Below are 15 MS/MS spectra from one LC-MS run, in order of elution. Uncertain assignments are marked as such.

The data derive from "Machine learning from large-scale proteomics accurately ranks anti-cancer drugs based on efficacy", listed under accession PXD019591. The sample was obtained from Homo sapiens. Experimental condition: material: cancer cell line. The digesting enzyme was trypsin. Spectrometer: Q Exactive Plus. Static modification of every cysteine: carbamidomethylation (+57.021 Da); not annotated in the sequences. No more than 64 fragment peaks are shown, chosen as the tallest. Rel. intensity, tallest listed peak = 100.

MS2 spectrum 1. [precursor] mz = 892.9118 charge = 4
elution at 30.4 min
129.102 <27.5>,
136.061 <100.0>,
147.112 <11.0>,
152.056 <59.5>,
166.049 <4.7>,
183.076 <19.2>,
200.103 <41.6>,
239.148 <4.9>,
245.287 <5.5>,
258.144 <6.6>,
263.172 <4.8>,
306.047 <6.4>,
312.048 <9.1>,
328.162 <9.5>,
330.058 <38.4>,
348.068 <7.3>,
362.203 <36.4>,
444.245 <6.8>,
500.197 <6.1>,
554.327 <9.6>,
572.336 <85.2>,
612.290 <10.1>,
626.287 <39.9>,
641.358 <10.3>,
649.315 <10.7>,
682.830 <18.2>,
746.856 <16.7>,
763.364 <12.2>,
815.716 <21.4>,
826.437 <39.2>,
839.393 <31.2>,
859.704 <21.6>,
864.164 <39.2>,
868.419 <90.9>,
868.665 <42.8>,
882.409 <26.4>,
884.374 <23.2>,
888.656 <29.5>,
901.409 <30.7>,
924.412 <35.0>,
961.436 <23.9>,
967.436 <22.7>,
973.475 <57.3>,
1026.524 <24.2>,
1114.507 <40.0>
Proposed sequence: AQQNTDKDAAAHLQTSHKPSAEDAEGQS(+79.97)PLSQK
How sure: 90%
Fragment annotation: y1-H2O (129.10), y1 (147.11), b2-NH3 (183.08), b2 (200.10), y2-NH3 (258.14), b3 (328.16), y3 (362.20), int PSAED (500.20), y5-H2O (554.33), y5 (572.34), b12^2 (626.29), y6-H3PO4 (641.36), b18^3 (649.32), b13^2 (682.83), b14^2 (746.86), y15-H3PO4^2 (763.36), b23^3 (815.72), y8-H3PO4 (826.44), b24^3 (839.39), precursor-H3PO4^4 (868.42), precursor-H3PO4^4 13C (868.67), b25^3 (882.41), b8-NH3 (884.37), precursor-NH3^4 (888.66), b8 (901.41), y8 (924.41), b18^2 (973.48), y10-H3PO4 (1026.52), b11 (1114.51)

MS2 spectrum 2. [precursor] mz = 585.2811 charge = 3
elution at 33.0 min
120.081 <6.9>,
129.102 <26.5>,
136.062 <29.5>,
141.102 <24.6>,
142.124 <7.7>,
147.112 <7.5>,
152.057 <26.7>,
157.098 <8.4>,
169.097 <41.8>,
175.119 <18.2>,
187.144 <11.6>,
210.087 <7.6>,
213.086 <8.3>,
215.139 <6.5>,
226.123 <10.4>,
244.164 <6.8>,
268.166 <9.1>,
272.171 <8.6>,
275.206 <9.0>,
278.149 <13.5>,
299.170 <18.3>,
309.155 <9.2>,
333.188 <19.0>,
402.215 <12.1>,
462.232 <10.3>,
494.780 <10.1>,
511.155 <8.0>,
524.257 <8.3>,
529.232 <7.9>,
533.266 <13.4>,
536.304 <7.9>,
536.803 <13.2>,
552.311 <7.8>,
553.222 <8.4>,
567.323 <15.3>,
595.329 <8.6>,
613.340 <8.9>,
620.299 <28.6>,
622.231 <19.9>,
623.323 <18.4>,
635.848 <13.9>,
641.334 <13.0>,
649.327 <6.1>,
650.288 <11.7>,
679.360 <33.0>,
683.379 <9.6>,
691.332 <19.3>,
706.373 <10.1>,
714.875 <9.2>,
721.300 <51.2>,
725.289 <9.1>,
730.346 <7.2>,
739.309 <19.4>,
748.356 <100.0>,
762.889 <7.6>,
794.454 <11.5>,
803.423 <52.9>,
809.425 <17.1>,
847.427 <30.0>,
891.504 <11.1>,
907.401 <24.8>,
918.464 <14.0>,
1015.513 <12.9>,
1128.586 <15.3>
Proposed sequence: RAS(+79.97)SASVPAVGASAEGTR
How sure: 50%
Alternative assignments: RASS(+79.97)ASVPAVGASAEGTR (45%)
Fragment annotation for the first candidate: int VG-CO (129.10), int PA-CO (141.10), int VG (157.10), int PA (169.10), y1 (175.12), int VPA (268.17), int AVGA (299.17), y3 (333.19), y4 (462.23), y5 (533.27), y6 (620.30), b6-H2O (622.23), b7-H3PO4 (641.33), y7 (691.33), b7-H2O (721.30), y8-H2O (730.35), b7 (739.31), y8 (748.36), b9-H3PO4 (809.43), y9 (847.43), b9 (907.40), y10 (918.46), y11 (1015.51)

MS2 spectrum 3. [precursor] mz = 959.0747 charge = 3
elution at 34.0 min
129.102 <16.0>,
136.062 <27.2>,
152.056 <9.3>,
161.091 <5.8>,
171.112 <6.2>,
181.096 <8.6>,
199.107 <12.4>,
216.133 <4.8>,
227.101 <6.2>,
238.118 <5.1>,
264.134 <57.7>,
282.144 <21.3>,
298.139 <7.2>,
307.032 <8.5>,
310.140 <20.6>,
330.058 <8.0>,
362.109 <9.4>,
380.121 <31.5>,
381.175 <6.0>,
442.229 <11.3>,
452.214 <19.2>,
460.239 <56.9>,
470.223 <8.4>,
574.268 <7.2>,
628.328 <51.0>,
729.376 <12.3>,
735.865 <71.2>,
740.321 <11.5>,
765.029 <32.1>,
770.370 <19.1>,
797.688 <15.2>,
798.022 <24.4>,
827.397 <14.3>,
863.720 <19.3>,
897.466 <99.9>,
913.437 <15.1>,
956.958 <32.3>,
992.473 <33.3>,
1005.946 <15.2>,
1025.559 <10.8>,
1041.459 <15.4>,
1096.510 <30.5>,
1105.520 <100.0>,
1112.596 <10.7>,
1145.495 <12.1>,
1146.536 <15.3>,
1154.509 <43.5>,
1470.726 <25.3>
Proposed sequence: TS(+79.97)PTTPEASATNS(+79.97)PCTSKPATPAPSEK
How sure: 65%
Alternative assignments: TSPTT(+79.97)PEASATNS(+79.97)PCTSKPATPAPSEK (20%); T(+79.97)SPTTPEASATNS(+79.97)PCTSKPATPAPSEK (5%)
Fragment annotation for the first candidate: y1-H2O (129.10), int PT-CO (171.11), int PT-H2O (181.10), int PT (199.11), int SK (216.13), int PE (227.10), int PEA (298.14), y4-H2O (442.23), y4 (460.24), b5-H3PO4 (470.22), int PCTSK (574.27), y6 (628.33), y7 (729.38), y14^2 (735.87), y15-H3PO4^2 (770.37), y16-H3PO4^2 (827.40), y9 (897.47), y18-H3PO4^2 (913.44), y19-H3PO4^2 (956.96), y20-H3PO4^2 (992.47), y19^2 (1005.95), y10 (1025.56), y20^2 (1041.46), y22-H3PO4^2 (1105.52), y11 (1112.60), y22-H2O^2 (1145.50), y22^2 (1154.51), y14 (1470.73)

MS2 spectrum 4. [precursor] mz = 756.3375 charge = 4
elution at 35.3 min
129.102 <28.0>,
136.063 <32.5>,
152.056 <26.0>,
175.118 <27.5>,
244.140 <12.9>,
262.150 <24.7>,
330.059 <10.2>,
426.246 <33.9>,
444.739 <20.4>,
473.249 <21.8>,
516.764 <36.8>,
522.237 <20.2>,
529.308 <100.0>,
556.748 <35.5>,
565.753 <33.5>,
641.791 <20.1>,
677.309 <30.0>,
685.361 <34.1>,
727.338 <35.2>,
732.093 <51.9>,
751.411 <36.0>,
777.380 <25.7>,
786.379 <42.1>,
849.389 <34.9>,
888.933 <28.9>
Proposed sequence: RSS(+79.97)LPLDHGSPAQENPESEKSS(+79.97)PAVSR
How sure: 55%
Alternative assignments: RS(+79.97)SLPLDHGSPAQENPESEKSS(+79.97)PAVSR (20%); RSS(+79.97)LPLDHGSPAQENPESEKS(+79.97)SPAVSR (10%)
Fragment annotation for the first candidate: y1 (175.12), b2 (244.14), y2 (262.15), b4-H3PO4 (426.25), b8-H3PO4^2 (444.74), b9-H3PO4^2 (473.25), b10-H3PO4^2 (516.76), b9^2 (522.24), y5 (529.31), b10-H2O^2 (556.75), b10^2 (565.75), y12^2 (677.31), y7-H3PO4 (685.36), b7-H3PO4 (751.41), b15-H3PO4^2 (786.38), b7 (849.39)

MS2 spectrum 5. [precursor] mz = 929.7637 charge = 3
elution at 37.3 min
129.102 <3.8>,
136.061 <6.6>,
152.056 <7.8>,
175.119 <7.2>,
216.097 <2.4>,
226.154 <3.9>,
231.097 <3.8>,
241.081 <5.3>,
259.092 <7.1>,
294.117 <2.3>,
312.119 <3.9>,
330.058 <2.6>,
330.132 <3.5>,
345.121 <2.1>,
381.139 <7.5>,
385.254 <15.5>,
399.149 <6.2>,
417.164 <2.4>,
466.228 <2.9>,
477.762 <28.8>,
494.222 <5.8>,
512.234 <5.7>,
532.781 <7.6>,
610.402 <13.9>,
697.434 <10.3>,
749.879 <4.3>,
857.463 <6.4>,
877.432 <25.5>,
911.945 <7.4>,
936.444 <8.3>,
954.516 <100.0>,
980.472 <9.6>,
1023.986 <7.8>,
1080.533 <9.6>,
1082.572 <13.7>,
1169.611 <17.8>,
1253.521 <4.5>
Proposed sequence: EEASLLSHS(+79.97)PGTSNQSQPCSPKPIR
How sure: 98%
Fragment annotation: y1 (175.12), int QS (216.10), int PK (226.15), a2 (231.10), b2-H2O (241.08), b2 (259.09), b3-H2O (312.12), b3 (330.13), int PCS (345.12), y3 (385.25), b4-H2O (399.15), b4 (417.16), y8^2 (477.76), b5-H2O (512.23), y9-H2O^2 (532.78), y5 (610.40), y6 (697.43), y13^2 (749.88), y7 (857.46), y16^2 (877.43), y17-H3PO4^2 (911.95), b9-H3PO4 (936.44), y8 (954.52), y18-H3PO4^2 (980.47), y19-H3PO4^2 (1023.99), y20-H3PO4^2 (1080.53), y9 (1082.57), y10 (1169.61)

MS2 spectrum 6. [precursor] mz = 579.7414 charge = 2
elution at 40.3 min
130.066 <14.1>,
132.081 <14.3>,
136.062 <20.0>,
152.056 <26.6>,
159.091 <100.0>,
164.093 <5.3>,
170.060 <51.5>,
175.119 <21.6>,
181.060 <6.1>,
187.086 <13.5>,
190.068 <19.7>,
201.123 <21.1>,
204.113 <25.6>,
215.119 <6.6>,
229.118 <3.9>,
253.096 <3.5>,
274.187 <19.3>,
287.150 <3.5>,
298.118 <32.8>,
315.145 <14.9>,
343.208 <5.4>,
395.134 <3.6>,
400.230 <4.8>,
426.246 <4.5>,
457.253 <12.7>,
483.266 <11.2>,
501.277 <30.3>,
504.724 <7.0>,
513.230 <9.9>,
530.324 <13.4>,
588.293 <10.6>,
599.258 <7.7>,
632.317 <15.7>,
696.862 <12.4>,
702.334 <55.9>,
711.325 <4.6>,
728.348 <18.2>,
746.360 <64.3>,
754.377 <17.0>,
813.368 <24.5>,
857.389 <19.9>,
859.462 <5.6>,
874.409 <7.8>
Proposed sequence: WQNMGTS(+79.97)VR
How sure: 95%
Fragment annotation: immonium W (159.09), y1 (175.12), y2 (274.19), a2 (287.15), b2-NH3 (298.12), b2 (315.15), y3-H3PO4 (343.21), y5-H3PO4 (501.28), y5 (599.26), y6-H3PO4 (632.32), y7-H3PO4 (746.36), y8-H3PO4 (874.41)

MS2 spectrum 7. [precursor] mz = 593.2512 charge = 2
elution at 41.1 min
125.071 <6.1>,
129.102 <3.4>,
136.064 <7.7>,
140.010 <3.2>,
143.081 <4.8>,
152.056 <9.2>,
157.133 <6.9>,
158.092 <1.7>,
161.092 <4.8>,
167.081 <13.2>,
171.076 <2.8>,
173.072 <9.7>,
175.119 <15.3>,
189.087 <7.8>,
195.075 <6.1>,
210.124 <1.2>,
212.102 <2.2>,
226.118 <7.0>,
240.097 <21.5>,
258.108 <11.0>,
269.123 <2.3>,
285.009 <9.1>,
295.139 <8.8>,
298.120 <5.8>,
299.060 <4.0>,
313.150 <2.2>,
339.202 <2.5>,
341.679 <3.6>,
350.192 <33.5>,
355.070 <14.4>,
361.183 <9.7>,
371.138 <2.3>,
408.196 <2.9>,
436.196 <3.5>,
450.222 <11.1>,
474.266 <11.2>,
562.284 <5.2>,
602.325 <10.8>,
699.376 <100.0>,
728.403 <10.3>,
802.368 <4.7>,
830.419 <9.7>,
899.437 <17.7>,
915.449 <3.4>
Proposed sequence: STS(+79.97)MPQLGER
How sure: 99%
Fragment annotation: y1-NH3 (158.09), a2 (161.09), b2-H2O (171.08), y1 (175.12), b2 (189.09), int PQ (226.12), b3-H3PO4 (258.11), int PQL (339.20), y6-NH3^2 (341.68), y6^2 (350.19), y3 (361.18), y8-H3PO4^2 (450.22), y4 (474.27), y5 (602.33), y6 (699.38), y7 (830.42), y8-H3PO4 (899.44)

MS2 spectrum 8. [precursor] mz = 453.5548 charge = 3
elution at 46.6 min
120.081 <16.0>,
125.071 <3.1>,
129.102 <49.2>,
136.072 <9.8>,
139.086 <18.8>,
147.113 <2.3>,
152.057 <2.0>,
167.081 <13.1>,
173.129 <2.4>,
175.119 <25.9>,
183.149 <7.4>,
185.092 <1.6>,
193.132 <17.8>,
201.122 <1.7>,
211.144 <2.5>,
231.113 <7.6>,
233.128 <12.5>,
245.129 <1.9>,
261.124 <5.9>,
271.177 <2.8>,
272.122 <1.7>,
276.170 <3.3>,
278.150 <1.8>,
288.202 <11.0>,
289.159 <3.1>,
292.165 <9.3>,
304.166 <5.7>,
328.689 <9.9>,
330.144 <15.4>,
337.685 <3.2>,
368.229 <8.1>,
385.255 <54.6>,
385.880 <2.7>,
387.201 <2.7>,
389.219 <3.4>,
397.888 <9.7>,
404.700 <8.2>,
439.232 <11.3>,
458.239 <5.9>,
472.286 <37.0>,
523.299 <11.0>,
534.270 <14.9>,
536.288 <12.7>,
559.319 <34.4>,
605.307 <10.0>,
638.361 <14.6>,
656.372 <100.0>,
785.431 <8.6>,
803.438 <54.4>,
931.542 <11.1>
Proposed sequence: S(+79.97)PYKFPSSPLR
How sure: 99%
Fragment annotation: immonium F (120.08), b2-H3PO4 (167.08), y1 (175.12), int PL-CO (183.15), int PS (185.09), y3^2 (193.13), int PL (211.14), int PY-CO (233.13), int FP (245.13), int PY (261.12), y2-NH3 (271.18), int PSS (272.12), int KF (276.17), y2 (288.20), int YK (292.17), y6^2 (328.69), b3-H3PO4 (330.14), y3-NH3 (368.23), y3 (385.26), int PYK (389.22), y10^3 (397.89), int YKF (439.23), b4-H3PO4 (458.24), y4 (472.29), int PYKF (536.29), y5 (559.32), b5-H3PO4 (605.31), y6-H2O (638.36), y6 (656.37), y7-H2O (785.43), y7 (803.44), y8 (931.54)

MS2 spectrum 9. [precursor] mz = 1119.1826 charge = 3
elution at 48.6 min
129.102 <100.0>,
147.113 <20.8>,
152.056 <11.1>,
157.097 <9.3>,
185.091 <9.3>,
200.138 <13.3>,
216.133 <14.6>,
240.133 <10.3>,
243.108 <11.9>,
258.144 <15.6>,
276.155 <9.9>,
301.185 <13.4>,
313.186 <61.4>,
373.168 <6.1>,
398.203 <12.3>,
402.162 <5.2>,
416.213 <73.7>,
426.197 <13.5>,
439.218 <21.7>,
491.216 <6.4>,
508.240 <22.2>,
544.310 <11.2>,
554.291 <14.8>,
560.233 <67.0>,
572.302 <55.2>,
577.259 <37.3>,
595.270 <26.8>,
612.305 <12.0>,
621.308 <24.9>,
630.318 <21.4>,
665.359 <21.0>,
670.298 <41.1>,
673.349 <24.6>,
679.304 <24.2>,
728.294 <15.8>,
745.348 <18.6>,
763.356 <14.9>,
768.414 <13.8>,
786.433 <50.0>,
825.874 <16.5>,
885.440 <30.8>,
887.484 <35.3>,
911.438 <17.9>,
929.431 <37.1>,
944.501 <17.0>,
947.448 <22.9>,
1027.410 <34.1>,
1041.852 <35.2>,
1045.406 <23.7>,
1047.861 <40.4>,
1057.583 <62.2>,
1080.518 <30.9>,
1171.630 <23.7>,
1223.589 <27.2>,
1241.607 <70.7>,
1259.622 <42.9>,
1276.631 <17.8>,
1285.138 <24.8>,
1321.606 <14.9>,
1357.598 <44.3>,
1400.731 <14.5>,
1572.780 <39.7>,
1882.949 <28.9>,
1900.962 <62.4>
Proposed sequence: KATDGVTLTGINQTGDQSLPSKPSS(+79.97)VSS(+79.97)YEK
How sure: 40%
Alternative assignments: KATDGVTLTGINQTGDQSLPSKPS(+79.97)SVSS(+79.97)YEK (35%); KATDGVTLTGINQTGDQSLPS(+79.97)KPSSVSS(+79.97)YEK (10%); KATDGVTLTGINQTGDQSLPSKPS(+79.97)SVS(+79.97)SYEK (5%)
Fragment annotation for the first candidate: y1-H2O (129.10), y1 (147.11), int GV (157.10), int PS (185.09), b2 (200.14), int SK (216.13), int NQ (243.11), y2-H2O (258.14), y2 (276.16), b3 (301.19), int PSK (313.19), int TDGV (373.17), b4-H2O (398.20), int QTGD (402.16), b4 (416.21), y3 (439.22), y4-H3PO4 (508.24), a6 (544.31), b6-H2O (554.29), b6 (572.30), y5-H3PO4 (595.27), b7 (673.35), y12-H3PO4^2 (679.30), y12^2 (728.29), b8 (786.43), b18-H2O^2 (885.44), b9 (887.48), b10 (944.50), b11 (1057.58), b12 (1171.63), y12-H3PO4 (1357.60), b14 (1400.73), b16 (1572.78), b19-H2O (1882.95), b19 (1900.96)

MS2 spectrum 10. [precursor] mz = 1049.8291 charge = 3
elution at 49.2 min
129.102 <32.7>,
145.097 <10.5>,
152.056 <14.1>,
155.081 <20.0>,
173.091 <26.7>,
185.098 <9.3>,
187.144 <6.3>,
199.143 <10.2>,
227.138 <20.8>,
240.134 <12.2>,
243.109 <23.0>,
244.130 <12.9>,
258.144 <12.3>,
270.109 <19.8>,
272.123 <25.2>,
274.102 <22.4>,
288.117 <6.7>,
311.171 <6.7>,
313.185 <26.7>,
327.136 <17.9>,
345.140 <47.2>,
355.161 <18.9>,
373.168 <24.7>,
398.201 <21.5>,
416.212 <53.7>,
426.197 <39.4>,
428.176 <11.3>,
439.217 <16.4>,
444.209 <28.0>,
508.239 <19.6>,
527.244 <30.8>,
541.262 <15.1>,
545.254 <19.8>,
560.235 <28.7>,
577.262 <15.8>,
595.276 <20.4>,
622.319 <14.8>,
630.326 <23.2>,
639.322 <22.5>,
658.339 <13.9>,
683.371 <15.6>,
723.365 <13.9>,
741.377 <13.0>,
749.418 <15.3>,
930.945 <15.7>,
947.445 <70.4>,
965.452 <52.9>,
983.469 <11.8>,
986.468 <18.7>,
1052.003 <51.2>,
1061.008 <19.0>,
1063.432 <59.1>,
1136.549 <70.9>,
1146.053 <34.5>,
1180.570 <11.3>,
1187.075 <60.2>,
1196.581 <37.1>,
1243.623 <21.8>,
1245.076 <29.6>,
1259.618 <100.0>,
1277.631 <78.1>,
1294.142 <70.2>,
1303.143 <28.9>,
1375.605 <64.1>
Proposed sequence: ATDGVTLTGINQTGDQSLPSKPSSVSS(+79.97)YEK
How sure: 70%
Alternative assignments: ATDGVTLTGINQTGDQSLPSKPSSVS(+79.97)SYEK (10%)
Fragment annotation for the first candidate: y1-H2O (129.10), a2 (145.10), b2-H2O (155.08), b2 (173.09), int NQ (243.11), y2-H2O (258.14), b3-H2O (270.11), int DGV (272.12), int TDG (274.10), b3 (288.12), int PSK (313.19), b4 (345.14), int TDGV (373.17), a5 (416.21), b5-H2O (426.20), y3 (439.22), b5 (444.21), y4-H3PO4 (508.24), b6-H2O (527.24), b6 (545.25), y5-H3PO4 (595.28), y12-H3PO4^2 (639.32), b7 (658.34), b8-H2O (741.38), y9-H3PO4 (965.45), y20-H3PO4^2 (1061.01), y9 (1063.43), y22-H3PO4^2 (1146.05), y11-H3PO4 (1180.57), y23-H3PO4^2 (1196.58), y12-H3PO4 (1277.63), y12 (1375.61)

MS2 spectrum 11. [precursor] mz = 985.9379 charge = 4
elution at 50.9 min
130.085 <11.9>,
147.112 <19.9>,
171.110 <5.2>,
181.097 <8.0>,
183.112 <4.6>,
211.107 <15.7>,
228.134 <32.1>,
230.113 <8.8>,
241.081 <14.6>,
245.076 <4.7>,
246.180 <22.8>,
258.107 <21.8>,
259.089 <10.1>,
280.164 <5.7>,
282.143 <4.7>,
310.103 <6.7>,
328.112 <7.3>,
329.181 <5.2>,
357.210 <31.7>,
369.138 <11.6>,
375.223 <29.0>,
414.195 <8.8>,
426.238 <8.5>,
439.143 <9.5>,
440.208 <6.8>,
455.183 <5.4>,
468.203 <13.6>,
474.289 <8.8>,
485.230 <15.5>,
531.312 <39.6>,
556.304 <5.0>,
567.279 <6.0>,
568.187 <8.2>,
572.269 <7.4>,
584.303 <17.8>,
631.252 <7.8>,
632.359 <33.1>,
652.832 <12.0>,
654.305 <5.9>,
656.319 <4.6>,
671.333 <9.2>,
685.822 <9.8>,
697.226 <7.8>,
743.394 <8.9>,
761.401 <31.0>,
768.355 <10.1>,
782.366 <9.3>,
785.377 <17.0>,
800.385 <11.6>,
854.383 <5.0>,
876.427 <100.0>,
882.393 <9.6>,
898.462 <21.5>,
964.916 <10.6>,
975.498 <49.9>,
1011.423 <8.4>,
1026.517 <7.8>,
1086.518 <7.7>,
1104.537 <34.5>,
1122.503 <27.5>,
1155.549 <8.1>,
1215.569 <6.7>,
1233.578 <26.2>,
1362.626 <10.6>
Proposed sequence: VQGEAVSNIQENTQTPTVQEES(+79.97)EEEEVDETGVEVK
How sure: 45%
Alternative assignments: VQGEAVSNIQENTQTPT(+79.97)VQEESEEEEVDETGVEVK (40%); VQGEAVSNIQENTQT(+79.97)PTVQEESEEEEVDETGVEVK (10%)
Fragment annotation for the first candidate: y1-NH3 (130.09), y1 (147.11), int AV (171.11), b2-NH3 (211.11), b2 (228.13), int TQ (230.11), int EE-H2O (241.08), int DE (245.08), y2 (246.18), int QE (258.11), int EE (259.09), int TVQ (329.18), y3-H2O (357.21), y3 (375.22), b4 (414.20), b5-NH3 (468.20), y4 (474.29), b5 (485.23), y5 (531.31), a6 (556.30), b6-NH3 (567.28), b6 (584.30), y6 (632.36), b7-NH3 (654.31), b7 (671.33), y7-H2O (743.39), y7 (761.40), b8-NH3 (768.36), b8 (785.38), y8 (876.43), b9 (898.46), y9 (975.50), b10 (1026.52), y10-H2O (1086.52), y10 (1104.54), y20-H3PO4^2 (1122.50), y11-H2O (1215.57), y11 (1233.58), y12 (1362.63)

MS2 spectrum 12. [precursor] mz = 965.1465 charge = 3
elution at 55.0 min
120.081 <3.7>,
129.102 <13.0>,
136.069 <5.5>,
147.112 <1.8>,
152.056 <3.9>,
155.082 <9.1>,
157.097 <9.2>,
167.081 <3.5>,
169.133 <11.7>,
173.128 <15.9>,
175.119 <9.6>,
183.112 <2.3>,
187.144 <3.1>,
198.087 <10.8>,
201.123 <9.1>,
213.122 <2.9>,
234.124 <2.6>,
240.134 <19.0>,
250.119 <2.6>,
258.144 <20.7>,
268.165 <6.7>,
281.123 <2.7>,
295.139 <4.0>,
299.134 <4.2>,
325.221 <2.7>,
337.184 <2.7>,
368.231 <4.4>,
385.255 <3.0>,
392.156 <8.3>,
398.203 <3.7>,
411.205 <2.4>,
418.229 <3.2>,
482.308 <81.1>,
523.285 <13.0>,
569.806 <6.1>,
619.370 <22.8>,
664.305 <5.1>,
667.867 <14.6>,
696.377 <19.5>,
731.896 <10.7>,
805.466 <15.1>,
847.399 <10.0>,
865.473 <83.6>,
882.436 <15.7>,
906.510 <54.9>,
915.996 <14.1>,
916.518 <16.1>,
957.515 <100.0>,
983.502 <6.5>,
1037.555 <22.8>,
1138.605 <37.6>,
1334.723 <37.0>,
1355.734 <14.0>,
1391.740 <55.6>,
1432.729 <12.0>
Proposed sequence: TVQS(+79.97)PNSSVPSPGLAGPVTMTSVHPPIR
How sure: 70%
Alternative assignments: TVQSPNSS(+79.97)VPSPGLAGPVTMTSVHPPIR (15%); TVQSPNS(+79.97)SVPSPGLAGPVTMTSVHPPIR (10%)
Fragment annotation for the first candidate: int PG (155.08), a2 (173.13), y1 (175.12), b2-H2O (183.11), b2 (201.12), int PGL (268.17), int PNS-H2O (281.12), int PNS (299.13), y3-NH3 (368.23), y3 (385.26), b4-H3PO4 (398.20), y4 (482.31), int PSPGLA (523.29), y10^2 (569.81), y5 (619.37), y12^2 (667.87), y13^2 (696.38), y14^2 (731.90), y7 (805.47), y17^2 (865.47), b9-H3PO4 (882.44), y8 (906.51), y19^2 (957.52), y9 (1037.56), y10 (1138.61), y12 (1334.72), y13 (1391.74)

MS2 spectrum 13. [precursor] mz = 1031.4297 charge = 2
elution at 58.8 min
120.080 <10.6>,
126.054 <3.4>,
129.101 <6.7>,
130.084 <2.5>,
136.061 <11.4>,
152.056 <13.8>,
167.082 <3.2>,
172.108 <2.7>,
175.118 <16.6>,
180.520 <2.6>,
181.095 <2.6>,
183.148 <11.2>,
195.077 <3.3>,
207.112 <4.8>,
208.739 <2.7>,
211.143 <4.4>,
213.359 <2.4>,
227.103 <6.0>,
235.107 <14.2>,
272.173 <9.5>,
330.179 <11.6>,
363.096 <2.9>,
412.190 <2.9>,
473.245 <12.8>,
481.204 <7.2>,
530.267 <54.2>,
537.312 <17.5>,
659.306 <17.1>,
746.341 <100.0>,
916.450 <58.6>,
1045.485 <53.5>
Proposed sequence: FSLCS(+79.97)DNLEGISEGPSNR
How sure: 85%
Fragment annotation: immonium F (120.08), y1 (175.12), a2 (207.11), b2 (235.11), b3-H2O (330.18), y4 (473.25), y5 (530.27), y6 (659.31), y7 (746.34), y9 (916.45), y10 (1045.49)

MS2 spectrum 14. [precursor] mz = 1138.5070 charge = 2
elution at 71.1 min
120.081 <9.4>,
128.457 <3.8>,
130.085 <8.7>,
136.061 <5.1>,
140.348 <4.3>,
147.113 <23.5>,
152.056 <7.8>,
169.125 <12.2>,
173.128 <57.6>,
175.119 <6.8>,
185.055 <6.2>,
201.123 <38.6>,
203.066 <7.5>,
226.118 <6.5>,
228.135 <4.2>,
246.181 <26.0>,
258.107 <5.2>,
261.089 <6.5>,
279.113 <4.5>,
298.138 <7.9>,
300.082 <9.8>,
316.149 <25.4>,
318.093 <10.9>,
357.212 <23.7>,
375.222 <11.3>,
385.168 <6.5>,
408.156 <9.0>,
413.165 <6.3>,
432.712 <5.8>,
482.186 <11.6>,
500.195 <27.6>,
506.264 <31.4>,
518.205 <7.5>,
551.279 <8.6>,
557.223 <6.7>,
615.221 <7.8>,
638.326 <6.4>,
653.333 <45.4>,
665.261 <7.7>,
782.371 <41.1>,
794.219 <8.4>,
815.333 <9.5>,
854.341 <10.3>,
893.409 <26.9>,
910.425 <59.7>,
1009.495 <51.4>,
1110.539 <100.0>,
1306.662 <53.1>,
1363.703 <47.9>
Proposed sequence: SLDSDLS(+79.97)DGPVTVQEFMEVK
How sure: 95%
Fragment annotation: immonium F (120.08), y1-NH3 (130.09), y1 (147.11), a2 (173.13), int DS-H2O (185.06), b2 (201.12), int DS (203.07), int VQ (228.14), y2 (246.18), int QE (258.11), int ME (261.09), int FM (279.11), b3-H2O (298.14), int DSD-H2O (300.08), b3 (316.15), int DSD (318.09), y3-H2O (357.21), y3 (375.22), b4-H2O (385.17), int EFM (408.16), b5-H2O (500.20), y4 (506.26), b5 (518.21), y5 (653.33), y6 (782.37), b8-H3PO4 (815.33), y7-NH3 (893.41), y7 (910.43), y8 (1009.50), y9 (1110.54), y11 (1306.66), y12 (1363.70)

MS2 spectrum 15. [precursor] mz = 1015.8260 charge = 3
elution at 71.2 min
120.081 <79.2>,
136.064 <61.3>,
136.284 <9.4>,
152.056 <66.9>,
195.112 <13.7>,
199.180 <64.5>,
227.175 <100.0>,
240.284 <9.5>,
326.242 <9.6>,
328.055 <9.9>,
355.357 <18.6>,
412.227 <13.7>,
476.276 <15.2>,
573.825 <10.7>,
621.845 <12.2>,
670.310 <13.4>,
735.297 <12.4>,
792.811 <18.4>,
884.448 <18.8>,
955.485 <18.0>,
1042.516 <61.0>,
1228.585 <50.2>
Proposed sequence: LLVPVNDADSADIS(+79.97)TLLDASATLEEGHAK
How sure: 35%
Alternative assignments: LLVPVNDADS(+79.97)ADISTLLDASATLEEGHAK (30%); LLVPVNDADSADIST(+79.97)LLDASATLEEGHAK (20%)
Fragment annotation for the first candidate: a2 (199.18), b2 (227.18), b3 (326.24), y4 (412.23), y6 (670.31), y8 (884.45), y9 (955.49), y10 (1042.52), y12 (1228.59)